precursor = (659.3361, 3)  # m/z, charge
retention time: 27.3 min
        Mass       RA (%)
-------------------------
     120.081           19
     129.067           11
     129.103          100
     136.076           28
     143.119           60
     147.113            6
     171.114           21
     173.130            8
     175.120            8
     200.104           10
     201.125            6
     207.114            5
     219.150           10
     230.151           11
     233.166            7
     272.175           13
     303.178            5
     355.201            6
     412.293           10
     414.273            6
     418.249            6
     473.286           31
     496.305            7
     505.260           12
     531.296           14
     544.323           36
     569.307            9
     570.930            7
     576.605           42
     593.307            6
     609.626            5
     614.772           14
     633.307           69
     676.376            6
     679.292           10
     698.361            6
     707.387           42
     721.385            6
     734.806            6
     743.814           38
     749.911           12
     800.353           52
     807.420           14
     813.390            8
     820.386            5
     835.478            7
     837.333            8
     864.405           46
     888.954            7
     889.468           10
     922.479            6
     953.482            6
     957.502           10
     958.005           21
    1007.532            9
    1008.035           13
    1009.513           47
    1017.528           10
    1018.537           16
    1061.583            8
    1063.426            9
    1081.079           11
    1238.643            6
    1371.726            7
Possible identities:
1. AGAYDFLTKPVDSDHLAR: 0.99
Mods: none | Chemical formula: C88H134N24O28 | Theoretical neutral mass: 1974.9799 Da | Precursor mass error: +3.3 ppm | Intensity explained: 20% | Backbone bonds with an ion: 12 of 17 | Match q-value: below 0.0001 | Measured neutral mass: 1974.986 Da
Assigned peaks: {"y9": 1009.513, "Imm-Y": 136.076, "Imm-F": 120.081, "y14^2": 807.420, "y13^2": 749.911, "y9^2": 505.260, "b2": 129.067, "b3": 200.104, "y10^2": 569.307, "y7": 813.390, "y1": 175.120, "y4": 496.305, "y15^2": 888.954, "y12^2": 676.376, "y6": 698.361, "y11": 1238.643}

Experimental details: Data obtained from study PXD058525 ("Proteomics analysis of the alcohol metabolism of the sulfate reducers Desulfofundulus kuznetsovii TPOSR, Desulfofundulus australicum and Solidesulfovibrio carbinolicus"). The sample: material: cells; genotype: wild type; treatment: electron donor: methanol; dose: 20 mM; medium: sulfate basal medium with cobalt and vitamin B12; time: mid-exponential phase. Protein cleavage by trypsin. Fragmentation: HCD; instrument: Orbitrap Exploris 480.